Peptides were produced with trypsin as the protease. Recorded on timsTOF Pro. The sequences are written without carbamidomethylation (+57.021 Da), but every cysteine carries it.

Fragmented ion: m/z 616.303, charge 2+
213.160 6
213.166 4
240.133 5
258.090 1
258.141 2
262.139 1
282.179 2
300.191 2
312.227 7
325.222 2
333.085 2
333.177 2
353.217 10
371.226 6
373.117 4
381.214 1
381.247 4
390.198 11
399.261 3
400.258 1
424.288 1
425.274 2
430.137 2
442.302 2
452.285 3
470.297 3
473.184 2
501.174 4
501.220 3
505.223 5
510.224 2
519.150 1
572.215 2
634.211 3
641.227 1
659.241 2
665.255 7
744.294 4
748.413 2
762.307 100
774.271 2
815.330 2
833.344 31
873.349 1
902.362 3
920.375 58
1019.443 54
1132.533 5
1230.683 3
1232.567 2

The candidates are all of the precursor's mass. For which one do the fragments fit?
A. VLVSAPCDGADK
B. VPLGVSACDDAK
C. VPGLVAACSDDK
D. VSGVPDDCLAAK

Chosen: A (VLVSAPCDGADK).

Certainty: 99%
Peak assignments:
  762.31 y7
  920.38 y9
  1019.44 y10
  833.34 y8
  390.20 y4
  312.23 b3
  665.26 y6
  371.23 int. LVSA
  213.16 b2
  1132.53 y11
  505.22 y5
  744.29 y7-H2O
  501.17 int. PCDGA
  381.25 b4-H2O
  373.12 int. PCD
  452.29 b5-H2O
  470.30 b5
  501.22 y10-H2O²⁺
  902.36 y9-H2O
  399.26 b4
  442.30 a5
  510.22 y10²⁺
  300.19 int. LVS
  430.14 int. PCDG
  333.18 y3
  815.33 y8-H2O
  333.09 int. CDG
  282.18 int. LVS-H2O
  258.09 int. PC
  262.14 y2